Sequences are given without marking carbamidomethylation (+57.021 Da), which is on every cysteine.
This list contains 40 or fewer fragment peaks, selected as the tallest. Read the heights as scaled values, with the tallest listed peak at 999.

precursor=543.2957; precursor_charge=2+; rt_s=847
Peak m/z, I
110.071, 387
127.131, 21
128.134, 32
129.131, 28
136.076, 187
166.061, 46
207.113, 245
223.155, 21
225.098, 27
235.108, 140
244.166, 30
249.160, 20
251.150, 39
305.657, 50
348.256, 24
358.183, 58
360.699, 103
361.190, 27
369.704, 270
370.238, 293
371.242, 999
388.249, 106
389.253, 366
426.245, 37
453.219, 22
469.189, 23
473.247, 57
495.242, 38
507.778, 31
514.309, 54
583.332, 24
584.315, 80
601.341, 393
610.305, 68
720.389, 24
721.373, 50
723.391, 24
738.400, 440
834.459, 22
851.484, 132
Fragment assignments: 244.166 (y2 +PK), 514.309 (y4 +NR), 601.341 (y5 +S), 738.400 (y6 +H), 369.704 (y6^2), 851.484 (y7 +I), 426.245 (y7^2), 507.778 (y8^2 +Y), 235.108 (b2 +AY), 583.332 (y5-18), 584.315 (y5-17), 720.389 (y6-18), 721.373 (y6-17), 360.699 (y6-18^2), 361.190 (y6-17^2), 834.459 (y7-17), 207.113 (a2), 223.155 (IH-28 internal), 225.098 (HS internal), 251.150 (IH internal), 358.183 (SNR internal), 495.242 (HSNR internal), 110.071 (imm. H), 136.076 (imm. Y)
Candidates, best first: {"AYIHSNRPK": "99%"}
Calculated mass: 1084.5778 Da; Error: -0.9 ppm; Share of listed intensity explained: 57%; Bonds covered: 6 of 8; Organism: Mus musculus; Measured neutral mass: 1084.577 Da; Residues whose order the peaks leave open: N6-R7, P8-K9

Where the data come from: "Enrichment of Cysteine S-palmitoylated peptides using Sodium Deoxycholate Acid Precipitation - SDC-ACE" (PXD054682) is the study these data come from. Organisms in this study: Acyrthosiphon pisum and Mus musculus. Experimental condition: material: tissue membrane protein fraction (pooled TMT mix of six tissues); tmt channels: kidney, heart, brain, liver, brown adipose tissue, white adipose tissue (2 replicates each), tissue mixture; extract: SDC-ACE enriched de-palmitoylated peptides; method: TMTpro labelling, high pH RP fractionation, Orbitrap Exploris 480, HCD; fraction: high pH fraction 03. Digest: trypsin. Ion dissociation was performed by HCD.